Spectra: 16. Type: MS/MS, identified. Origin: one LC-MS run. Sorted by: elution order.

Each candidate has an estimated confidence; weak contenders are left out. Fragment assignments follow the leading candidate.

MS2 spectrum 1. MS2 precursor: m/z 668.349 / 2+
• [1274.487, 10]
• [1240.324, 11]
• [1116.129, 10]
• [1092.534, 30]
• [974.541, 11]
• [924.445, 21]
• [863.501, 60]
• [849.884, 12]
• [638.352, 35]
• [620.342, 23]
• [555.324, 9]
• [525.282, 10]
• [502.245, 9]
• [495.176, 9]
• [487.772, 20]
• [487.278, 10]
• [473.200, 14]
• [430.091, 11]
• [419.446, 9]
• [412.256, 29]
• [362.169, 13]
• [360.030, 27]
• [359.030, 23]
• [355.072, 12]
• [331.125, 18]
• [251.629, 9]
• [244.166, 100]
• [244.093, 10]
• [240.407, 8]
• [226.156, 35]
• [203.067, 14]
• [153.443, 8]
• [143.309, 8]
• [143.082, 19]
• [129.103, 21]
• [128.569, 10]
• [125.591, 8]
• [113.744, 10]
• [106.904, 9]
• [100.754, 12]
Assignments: y2 at 244.17, y4 at 412.26, y6 at 638.35, y8 at 863.50, b2 at 143.08, b5 at 473.20, b9 at 924.45, b11 at 1092.53, y1-H2O at 129.10, y2-H2O at 226.16, y6-H2O at 620.34, y9-NH3 at 974.54, y9-H2O++ at 487.28, y9-NH3++ at 487.77, b10-H2O++ at 502.25, SD internal at 203.07, DQ internal at 244.09, SDQ internal at 331.13
Rank 1: AASDQPKPEPAPK (0.90)
PTMs: none | Calculated monoisotopic mass: 1334.6830 Da | Organism: Mycobacterium tuberculosis

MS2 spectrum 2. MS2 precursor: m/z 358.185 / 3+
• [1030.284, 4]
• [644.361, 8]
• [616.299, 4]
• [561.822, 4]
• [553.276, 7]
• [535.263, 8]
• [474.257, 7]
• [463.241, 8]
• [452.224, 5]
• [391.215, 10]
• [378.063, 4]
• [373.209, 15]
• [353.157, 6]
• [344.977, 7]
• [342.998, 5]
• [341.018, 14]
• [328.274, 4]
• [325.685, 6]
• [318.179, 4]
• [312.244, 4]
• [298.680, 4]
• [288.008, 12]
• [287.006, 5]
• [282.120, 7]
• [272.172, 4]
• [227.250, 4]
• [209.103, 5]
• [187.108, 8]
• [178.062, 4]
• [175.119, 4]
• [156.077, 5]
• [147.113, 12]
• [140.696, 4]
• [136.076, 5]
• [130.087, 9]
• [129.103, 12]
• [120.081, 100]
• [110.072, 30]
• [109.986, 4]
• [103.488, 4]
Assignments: y1 at 147.11, y3 at 373.21, y3++ at 187.11, y4 at 474.26, y6 at 644.36, y7++ at 391.22, y9++ at 463.24, y1-H2O at 129.10, y1-NH3 at 130.09, HA internal at 209.10, SGH internal at 282.12, SGHA internal at 353.16, H immonium at 110.07, F immonium at 120.08
Rank 1: FSGHAVTPEK (0.99)
PTMs: none | Calculated monoisotopic mass: 1071.5349 Da | Organism: Mycobacterium tuberculosis

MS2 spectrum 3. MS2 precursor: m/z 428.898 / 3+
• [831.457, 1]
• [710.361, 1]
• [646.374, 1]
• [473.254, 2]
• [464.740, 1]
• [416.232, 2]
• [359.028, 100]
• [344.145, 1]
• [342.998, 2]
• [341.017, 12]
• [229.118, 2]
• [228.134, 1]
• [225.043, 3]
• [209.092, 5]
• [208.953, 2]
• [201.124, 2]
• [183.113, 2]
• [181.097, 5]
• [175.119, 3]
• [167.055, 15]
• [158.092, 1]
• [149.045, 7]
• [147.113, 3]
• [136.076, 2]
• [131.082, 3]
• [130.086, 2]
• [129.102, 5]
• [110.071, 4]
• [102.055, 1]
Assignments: y1 at 147.11, y5 at 646.37, y7 at 831.46, y7++ at 416.23, y8++ at 473.25, y1-H2O at 129.10, y1-NH3 at 130.09, y8-NH3++ at 464.74, b2-H2O at 209.09, a1 at 102.06
Rank 1: EPLNANEELKK (0.90)
PTMs: none | Calculated monoisotopic mass: 1283.6721 Da | Organism: Mycobacterium tuberculosis

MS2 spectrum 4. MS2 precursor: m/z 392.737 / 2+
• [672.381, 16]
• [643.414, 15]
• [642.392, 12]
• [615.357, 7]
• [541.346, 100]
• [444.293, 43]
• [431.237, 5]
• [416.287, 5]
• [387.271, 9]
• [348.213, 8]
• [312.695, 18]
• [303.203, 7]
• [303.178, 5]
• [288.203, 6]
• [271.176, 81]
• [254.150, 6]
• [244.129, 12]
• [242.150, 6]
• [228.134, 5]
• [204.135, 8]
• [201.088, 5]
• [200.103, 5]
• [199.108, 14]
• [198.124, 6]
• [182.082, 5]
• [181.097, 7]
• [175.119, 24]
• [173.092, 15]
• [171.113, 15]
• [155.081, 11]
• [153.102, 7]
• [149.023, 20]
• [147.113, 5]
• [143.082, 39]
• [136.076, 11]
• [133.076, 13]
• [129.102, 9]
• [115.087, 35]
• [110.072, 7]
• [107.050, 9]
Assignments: y1 at 175.12, y2 at 288.20, y3 at 387.27, y4 at 444.29, y5 at 541.35, y5++ at 271.18, y6 at 642.39, b2 at 143.08, b3 at 244.13, y6-H2O++ at 312.70, y7-H2O++ at 348.21, a2 at 115.09, PG internal at 155.08, TP-CO internal at 171.11, AT internal at 173.09, TP-H2O internal at 181.10, TP internal at 199.11, PGV internal at 254.15
Rank 1: AATPGVIR (0.99)
PTMs: none | Calculated monoisotopic mass: 783.4603 Da | Organism: Mycobacterium tuberculosis

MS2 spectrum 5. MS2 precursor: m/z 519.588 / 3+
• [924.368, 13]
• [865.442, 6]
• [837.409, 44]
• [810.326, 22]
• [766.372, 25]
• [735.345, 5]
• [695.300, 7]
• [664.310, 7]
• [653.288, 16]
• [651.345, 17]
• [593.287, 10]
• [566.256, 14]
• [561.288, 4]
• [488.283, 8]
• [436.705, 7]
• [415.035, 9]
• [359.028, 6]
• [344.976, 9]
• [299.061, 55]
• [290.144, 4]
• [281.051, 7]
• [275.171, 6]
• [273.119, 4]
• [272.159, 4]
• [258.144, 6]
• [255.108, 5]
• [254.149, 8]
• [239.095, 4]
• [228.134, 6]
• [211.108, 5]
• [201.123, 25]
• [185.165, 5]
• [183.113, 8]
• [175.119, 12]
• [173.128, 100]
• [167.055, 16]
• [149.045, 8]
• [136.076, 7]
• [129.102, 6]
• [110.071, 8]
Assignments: y1 at 175.12, y6 at 664.31, y7 at 735.35, y8++ at 436.71, y11++ at 593.29, b3 at 273.12, y11-CH4SO++ at 561.29, b3-H2O at 255.11, H immonium at 110.07
Rank 1: GNTVLAEHADGGM(ox)LR (0.90)
PTMs: oxidation on M13 | Calculated monoisotopic mass: 1555.7413 Da | Organism: Mycobacterium tuberculosis
Probably co-isolated: LNDEFEDR, charge 2, m/z 519.23; its peaks: b2 at 228.13, y2 at 290.14, y4 at 566.26, y5 at 695.30, y6 at 810.33, y7 at 924.37

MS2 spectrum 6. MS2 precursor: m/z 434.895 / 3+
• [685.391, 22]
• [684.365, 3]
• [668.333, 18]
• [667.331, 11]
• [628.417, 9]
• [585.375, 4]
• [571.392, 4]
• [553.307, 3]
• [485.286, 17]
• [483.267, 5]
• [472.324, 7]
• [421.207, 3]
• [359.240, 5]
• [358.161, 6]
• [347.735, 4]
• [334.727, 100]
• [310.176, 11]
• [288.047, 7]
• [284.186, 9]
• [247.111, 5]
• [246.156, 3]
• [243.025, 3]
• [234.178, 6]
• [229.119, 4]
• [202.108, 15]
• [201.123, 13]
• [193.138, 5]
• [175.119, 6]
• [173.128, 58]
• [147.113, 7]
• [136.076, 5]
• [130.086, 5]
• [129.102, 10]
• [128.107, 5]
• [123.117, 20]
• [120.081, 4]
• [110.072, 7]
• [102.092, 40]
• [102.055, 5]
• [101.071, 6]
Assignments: y1 at 147.11, y6 at 684.37, b2 at 201.12, y1-H2O at 129.10, y1-NH3 at 130.09, y6-NH3 at 667.33, a2 at 173.13, E immonium at 102.06, H immonium at 110.07
Rank 1: TVGTM(ox)LGHELTK (0.90)
PTMs: oxidation on M5 | Calculated monoisotopic mass: 1301.6649 Da | Organism: Mycobacterium tuberculosis

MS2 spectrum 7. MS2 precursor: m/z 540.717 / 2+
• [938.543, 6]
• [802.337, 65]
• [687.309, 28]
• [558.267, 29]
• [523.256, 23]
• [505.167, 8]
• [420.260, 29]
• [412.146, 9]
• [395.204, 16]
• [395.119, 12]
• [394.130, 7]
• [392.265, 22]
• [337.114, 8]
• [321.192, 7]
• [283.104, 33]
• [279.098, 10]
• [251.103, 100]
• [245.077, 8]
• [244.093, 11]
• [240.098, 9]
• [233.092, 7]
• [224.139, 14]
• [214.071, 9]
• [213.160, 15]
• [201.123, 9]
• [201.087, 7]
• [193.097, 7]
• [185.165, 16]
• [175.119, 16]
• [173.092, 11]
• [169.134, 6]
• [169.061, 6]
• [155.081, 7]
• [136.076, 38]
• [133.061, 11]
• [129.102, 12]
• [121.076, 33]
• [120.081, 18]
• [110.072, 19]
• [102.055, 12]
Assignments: y1 at 175.12, y3 at 395.20, y4 at 558.27, y5 at 687.31, y6 at 802.34, b2 at 279.10, a2 at 251.10, DE internal at 245.08, E immonium at 102.06, Y immonium at 136.08
Rank 1: DYDEYGYR (0.99)
PTMs: none | Calculated monoisotopic mass: 1079.4196 Da | Organism: Mycobacterium tuberculosis

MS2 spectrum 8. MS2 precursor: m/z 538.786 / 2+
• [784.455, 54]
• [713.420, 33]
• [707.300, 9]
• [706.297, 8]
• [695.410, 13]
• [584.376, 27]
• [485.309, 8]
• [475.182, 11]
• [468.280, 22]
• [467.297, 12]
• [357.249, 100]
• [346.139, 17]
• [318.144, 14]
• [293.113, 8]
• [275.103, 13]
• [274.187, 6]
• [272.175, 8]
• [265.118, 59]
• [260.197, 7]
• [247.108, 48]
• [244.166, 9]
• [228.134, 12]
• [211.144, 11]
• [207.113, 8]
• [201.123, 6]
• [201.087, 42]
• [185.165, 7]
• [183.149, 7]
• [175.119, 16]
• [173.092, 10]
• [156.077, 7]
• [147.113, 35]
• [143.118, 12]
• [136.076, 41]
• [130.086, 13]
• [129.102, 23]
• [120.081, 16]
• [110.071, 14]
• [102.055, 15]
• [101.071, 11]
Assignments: y1 at 147.11, y2 at 260.20, y3 at 357.25, y4 at 485.31, y5 at 584.38, y6 at 713.42, y7 at 784.46, b2 at 293.11, y1-H2O at 129.10, y1-NH3 at 130.09, y4-H2O at 467.30, y4-NH3 at 468.28, y6-H2O at 695.41, b2-H2O at 275.10, b3-H2O at 346.14, b4-H2O at 475.18, a1 at 102.06, a2 at 265.12, AE-CO internal at 173.09, PL-CO internal at 183.15, AE internal at 201.09, PL internal at 211.14, VQ internal at 228.13, Q immonium at 101.07, Y immonium at 136.08
Rank 1: EYAEVQPLK (0.99)
PTMs: none | Calculated monoisotopic mass: 1075.5550 Da | Organism: Mycobacterium tuberculosis

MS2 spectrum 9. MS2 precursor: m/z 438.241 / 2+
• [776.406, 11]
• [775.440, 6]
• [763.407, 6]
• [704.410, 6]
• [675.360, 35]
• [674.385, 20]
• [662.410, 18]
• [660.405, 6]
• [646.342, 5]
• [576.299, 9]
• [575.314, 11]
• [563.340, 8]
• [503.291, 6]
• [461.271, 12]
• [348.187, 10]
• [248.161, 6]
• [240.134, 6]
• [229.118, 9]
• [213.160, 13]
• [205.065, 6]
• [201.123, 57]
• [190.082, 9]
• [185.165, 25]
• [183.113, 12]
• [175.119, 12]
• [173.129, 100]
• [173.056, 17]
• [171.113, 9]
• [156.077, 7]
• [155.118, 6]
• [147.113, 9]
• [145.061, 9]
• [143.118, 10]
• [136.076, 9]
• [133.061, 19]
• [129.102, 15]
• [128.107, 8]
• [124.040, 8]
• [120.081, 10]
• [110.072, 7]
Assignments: y1 at 175.12, y5 at 675.36, y6 at 776.41, b2 at 201.12, b2-H2O at 183.11, a2 at 173.13
Rank 1: VTSWNLR (0.90)
PTMs: none | Calculated monoisotopic mass: 874.4661 Da | Organism: Mycobacterium tuberculosis

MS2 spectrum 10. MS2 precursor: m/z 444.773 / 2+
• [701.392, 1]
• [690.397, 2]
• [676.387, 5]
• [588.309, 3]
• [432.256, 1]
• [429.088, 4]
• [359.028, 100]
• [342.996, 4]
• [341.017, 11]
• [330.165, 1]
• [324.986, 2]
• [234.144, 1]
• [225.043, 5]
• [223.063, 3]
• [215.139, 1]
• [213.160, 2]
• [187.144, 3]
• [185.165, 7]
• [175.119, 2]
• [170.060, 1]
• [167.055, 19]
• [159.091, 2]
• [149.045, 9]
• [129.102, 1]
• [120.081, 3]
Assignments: y2 at 234.14, y6 at 676.39, b2 at 213.16, y1-H2O at 129.10, a2 at 185.17
Rank 1: LVLTDLSK (0.90)
PTMs: none | Calculated monoisotopic mass: 887.5328 Da | Organism: Mycobacterium tuberculosis

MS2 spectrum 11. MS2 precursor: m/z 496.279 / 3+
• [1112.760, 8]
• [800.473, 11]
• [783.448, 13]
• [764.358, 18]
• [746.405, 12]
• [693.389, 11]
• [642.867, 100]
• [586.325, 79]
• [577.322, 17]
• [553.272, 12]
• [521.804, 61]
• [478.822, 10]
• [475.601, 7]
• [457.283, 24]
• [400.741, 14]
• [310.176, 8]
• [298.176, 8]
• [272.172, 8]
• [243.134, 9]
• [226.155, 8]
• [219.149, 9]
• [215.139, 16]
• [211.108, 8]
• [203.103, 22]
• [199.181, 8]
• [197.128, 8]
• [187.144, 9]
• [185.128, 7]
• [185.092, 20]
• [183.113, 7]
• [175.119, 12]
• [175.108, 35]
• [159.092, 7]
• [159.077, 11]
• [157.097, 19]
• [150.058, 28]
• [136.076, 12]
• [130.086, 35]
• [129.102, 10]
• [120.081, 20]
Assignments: y1 at 175.12, y2 at 272.17, y7 at 800.47, y7++ at 400.74, y8++ at 457.28, y9++ at 521.80, y10++ at 586.33, y11++ at 642.87, y12++ at 693.39, b2 at 203.10, y7-NH3 at 783.45, y10-H2O++ at 577.32, b2-H2O at 185.09, b3-H2O at 298.18, a2 at 175.11, SA internal at 159.08, AL internal at 185.13, TL-CO internal at 187.14, TL-H2O internal at 197.13, TL internal at 215.14, LE internal at 243.13
Rank 1: TTLEEISALTRPR (0.99)
PTMs: none | Calculated monoisotopic mass: 1485.8151 Da | Organism: Mycobacterium tuberculosis

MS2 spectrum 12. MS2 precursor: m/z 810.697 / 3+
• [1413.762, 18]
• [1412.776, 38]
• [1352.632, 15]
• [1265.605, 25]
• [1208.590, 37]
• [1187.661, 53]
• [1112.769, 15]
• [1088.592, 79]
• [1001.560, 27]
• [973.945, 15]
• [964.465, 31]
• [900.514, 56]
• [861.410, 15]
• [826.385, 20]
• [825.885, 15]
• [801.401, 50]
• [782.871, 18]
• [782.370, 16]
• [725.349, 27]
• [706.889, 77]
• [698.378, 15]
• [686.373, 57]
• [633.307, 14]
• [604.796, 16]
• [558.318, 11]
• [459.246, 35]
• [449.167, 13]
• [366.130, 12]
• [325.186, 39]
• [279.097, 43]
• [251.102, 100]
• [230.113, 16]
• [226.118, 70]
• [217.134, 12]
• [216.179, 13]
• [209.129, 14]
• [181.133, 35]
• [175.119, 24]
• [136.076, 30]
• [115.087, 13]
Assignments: y1 at 175.12, y3 at 459.25, y4 at 558.32, y6 at 686.37, y7 at 801.40, y8 at 964.47, y10 at 1208.59, y10++ at 604.80, y11 at 1265.61, y11++ at 633.31, y12 at 1352.63, y13++ at 725.35, y15++ at 782.37, y16++ at 825.89, y17++ at 861.41, b2 at 279.10, b3 at 366.13, y19-NH3++ at 973.95, b4-H2O at 449.17, a2 at 251.10, TQ internal at 230.11, Y immonium at 136.08, y15++ isotope at 782.87, y16++ isotope at 826.39
Rank 1: DYSTQNASGGPSGPFYDGAVFHR (0.99)
PTMs: none | Calculated monoisotopic mass: 2429.0673 Da | Organism: Mycobacterium tuberculosis

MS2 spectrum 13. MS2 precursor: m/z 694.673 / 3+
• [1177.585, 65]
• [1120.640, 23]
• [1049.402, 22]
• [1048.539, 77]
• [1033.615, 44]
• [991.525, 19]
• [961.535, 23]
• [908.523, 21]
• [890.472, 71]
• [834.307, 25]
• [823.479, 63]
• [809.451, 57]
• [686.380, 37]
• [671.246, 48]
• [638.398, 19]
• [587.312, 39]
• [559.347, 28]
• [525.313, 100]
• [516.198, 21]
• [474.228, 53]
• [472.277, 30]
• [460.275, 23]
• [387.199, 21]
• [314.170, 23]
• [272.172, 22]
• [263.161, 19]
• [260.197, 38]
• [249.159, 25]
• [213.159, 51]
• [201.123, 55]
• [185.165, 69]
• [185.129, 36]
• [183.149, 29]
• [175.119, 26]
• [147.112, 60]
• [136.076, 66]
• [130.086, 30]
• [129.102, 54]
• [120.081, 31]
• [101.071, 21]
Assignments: y1 at 175.12, y2 at 272.17, y5 at 525.31, y5++ at 263.16, y6 at 638.40, y8 at 823.48, y10 at 1033.62, y11 at 1120.64, b6 at 671.25, b7 at 834.31, b9 at 1049.40, y9-NH3++ at 460.28, b9-H2O++ at 516.20, Q immonium at 101.07, Y immonium at 136.08
Rank 1: HGDM(ox)DVYQSPIGQLPGVPR (0.99)
PTMs: oxidation on M4 | Calculated monoisotopic mass: 2081.0000 Da | Organism: Mycobacterium tuberculosis
Probably co-isolated: VLEGTGFVISPDR, charge 2, m/z 695.37; its peaks: b2 at 213.16, y3 at 387.20, y4 at 474.23, y5 at 587.31, y6 at 686.38, y8 at 890.47, y9 at 991.53, y10 at 1048.54, y11 at 1177.59

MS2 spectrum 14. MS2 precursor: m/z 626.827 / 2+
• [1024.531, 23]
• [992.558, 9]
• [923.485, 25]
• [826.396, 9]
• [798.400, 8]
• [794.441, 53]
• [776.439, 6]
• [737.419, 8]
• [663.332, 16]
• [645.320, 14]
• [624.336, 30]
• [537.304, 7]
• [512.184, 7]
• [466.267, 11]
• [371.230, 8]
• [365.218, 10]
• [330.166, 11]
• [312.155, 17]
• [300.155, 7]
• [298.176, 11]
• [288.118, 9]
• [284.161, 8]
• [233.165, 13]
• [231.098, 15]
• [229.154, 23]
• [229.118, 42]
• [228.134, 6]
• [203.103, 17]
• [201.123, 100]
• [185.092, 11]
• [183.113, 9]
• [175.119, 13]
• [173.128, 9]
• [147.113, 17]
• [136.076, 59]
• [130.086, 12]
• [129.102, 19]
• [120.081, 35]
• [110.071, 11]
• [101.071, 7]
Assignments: y1 at 147.11, y3 at 365.22, y4 at 466.27, y5 at 537.30, y6 at 624.34, y7 at 737.42, y8 at 794.44, y9 at 923.49, y10 at 1024.53, b2 at 229.12, b3 at 330.17, y1-H2O at 129.10, y1-NH3 at 130.09, b3-H2O at 312.16, a2 at 201.12, TE-CO internal at 203.10, TE internal at 231.10, TEG internal at 288.12, EGI internal at 300.16, F immonium at 120.08
Rank 1: DLTEGISATFAK (0.99)
PTMs: none | Calculated monoisotopic mass: 1251.6347 Da | Organism: Mycobacterium tuberculosis

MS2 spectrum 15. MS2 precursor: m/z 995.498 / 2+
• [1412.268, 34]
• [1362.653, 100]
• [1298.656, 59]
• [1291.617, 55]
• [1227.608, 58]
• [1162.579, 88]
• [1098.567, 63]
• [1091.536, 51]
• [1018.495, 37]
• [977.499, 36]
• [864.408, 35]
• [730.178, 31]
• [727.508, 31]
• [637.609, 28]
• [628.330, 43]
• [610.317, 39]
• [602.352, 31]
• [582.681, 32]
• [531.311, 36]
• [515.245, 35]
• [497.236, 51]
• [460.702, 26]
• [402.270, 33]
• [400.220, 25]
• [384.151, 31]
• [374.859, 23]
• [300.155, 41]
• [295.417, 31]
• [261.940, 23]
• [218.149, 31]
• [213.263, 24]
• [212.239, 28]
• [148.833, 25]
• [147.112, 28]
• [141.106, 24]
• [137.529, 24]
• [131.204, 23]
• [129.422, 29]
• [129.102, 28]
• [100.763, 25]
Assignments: y1 at 147.11, y2 at 218.15, y4 at 402.27, y5 at 531.31, y6 at 602.35, y8 at 864.41, y9 at 977.50, y10 at 1091.54, y11 at 1162.58, y12 at 1291.62, y13 at 1362.65, b3 at 300.16, b6 at 515.25, b7 at 628.33, y1-H2O at 129.10, y13-CH4SO at 1298.66, b6-H2O at 497.24, b7-H2O at 610.32
Rank 1: ADLTGGLAEANLDM(ox)AELAAK (0.99)
PTMs: oxidation on M14 | Calculated monoisotopic mass: 1988.9725 Da | Organism: Mycobacterium tuberculosis

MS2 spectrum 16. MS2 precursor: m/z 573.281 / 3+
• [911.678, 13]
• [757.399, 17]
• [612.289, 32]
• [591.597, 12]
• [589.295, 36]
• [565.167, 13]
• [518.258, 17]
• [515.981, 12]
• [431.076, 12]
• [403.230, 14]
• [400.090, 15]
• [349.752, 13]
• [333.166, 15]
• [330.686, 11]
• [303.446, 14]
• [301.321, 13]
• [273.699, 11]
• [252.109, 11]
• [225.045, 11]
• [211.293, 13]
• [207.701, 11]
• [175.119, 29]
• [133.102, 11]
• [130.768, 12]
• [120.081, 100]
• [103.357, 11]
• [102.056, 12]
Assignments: y1 at 175.12, y3 at 403.23, y4 at 518.26, y5 at 589.30, b2 at 252.11, b5 at 612.29, b3-H2O at 333.17, E immonium at 102.06, F immonium at 120.08
Rank 1: NHVNFFQELADLDR (0.90)
PTMs: none | Calculated monoisotopic mass: 1716.8220 Da | Organism: Mycobacterium tuberculosis

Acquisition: Species listed for the study: Homo sapiens and Mycobacterium tuberculosis H37Rv. EBC lyophilised; 35 µg protein in 5% SDS, TCEP/chloroacetamide, S-Trap trypsin digestion; nanoLC C18 50 cm, 60 min gradient, Q Exactive HF-X DDA top12 HCD; Mascot search against human and M. tuberculosis H37Rv. Protein digestion was performed with trypsin. Acquisition was done on Q Exactive HF-X.